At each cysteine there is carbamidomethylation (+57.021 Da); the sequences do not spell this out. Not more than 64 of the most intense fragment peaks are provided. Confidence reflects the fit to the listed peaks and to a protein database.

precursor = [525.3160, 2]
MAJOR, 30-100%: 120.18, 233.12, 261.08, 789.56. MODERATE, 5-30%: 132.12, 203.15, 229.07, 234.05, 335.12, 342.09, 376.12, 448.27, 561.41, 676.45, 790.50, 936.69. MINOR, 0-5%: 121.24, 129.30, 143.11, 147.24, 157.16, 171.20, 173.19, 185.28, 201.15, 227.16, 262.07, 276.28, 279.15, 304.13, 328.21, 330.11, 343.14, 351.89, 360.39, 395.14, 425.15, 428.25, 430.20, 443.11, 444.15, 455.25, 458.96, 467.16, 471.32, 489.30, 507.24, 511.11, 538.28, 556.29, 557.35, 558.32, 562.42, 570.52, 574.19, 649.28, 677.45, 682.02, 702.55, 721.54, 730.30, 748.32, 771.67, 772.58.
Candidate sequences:
#1 LFLDILTSK - secure, 99%
Formula: C50H84N10O14; Intensity explained: 70%; Bond coverage: 7 of 8; Protein: Bifunctional uridylyltransferase/uridylyl-removing enzyme (glnD, A0AAX3WG94); Observed mass: 1048.617 Da; Stretches of unproven order: T7-S8
Matched peaks: y1 +K 147.24, y3 +TS 335.12, y4 +L 448.27, y5 +I 561.41, y6 +D 676.45, y7 +L 789.56, y8 +F 936.69, b2 +LF 261.08, b4 +LD 489.30, y4-H2O 430.20, b4-H2O 471.32, a2 233.12, immonium F 120.18, y5 iso1 562.42, y6 iso1 677.45, y7 iso1 790.50

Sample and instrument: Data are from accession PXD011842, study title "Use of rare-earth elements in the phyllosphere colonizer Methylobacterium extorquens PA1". In terms of species, the sample is from Methylorubrum extorquens PA1. Recorded for this sample: strain: PA1; material: bacterial cells. Peptides were generated by digestion with trypsin. Instrument = Orbitrap Fusion; fragmentation = HCD. Fragments were measured at unit resolution, so match them within 0.5 m/z.